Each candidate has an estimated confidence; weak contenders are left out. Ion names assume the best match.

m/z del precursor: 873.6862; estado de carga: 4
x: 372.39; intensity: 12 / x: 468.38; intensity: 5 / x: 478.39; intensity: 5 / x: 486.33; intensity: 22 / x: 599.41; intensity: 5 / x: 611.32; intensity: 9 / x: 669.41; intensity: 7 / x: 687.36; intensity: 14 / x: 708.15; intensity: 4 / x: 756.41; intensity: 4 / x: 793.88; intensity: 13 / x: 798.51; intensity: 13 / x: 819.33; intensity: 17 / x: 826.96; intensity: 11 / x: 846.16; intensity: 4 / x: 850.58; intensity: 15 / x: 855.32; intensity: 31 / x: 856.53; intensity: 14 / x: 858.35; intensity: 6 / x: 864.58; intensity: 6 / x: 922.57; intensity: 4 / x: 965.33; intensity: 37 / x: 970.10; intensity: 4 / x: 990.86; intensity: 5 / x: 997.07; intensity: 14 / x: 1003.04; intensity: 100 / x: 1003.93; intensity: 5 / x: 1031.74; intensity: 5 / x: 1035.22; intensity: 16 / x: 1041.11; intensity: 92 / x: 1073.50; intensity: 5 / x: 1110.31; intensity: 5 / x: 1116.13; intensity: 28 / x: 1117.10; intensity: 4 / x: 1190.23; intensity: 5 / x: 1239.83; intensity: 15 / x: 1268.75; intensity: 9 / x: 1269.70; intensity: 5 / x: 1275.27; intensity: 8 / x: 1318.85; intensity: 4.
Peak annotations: 372.39: y3, 486.33: y4, 599.41: y5, 756.41: b15^2+, 1190.23: b22^2+, 793.88: b22^3+, 1239.83: b23^2+, 826.96: b23^3+, 1275.27: b24^2+, 850.58: b24^3+, 1318.85: b25^2+, 965.33: b27^3+, 1003.04: b28^3+, 1073.50: b30^3+, 1116.13: b31^3+, 468.38: y4-H2O, 1031.74: y18-H2O^2+, 611.32: b6-NH3
Match: SSRVPTGPTTLDAEVDDAKYQFVASQELNPQK
Est. probability: 90%
Lower-ranked matches: none
Molecular formula: C151H239N41O54
Monoisotopic mass: 3490.7216 Da
Backbone bonds with an ion: 10 of 31
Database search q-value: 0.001
Observed mass: 3490.716 Da
Stretches of unproven order: S1-V15, D16-F22, Q26-E27

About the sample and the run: The sample comes from Bacteroides thetaiotaomicron. Conditions of this sample: strain: 3731. The proteins were cleaved with trypsin. Spectra from LTQ Orbitrap Classic. Expect fragment mass errors of up to 0.5 m/z.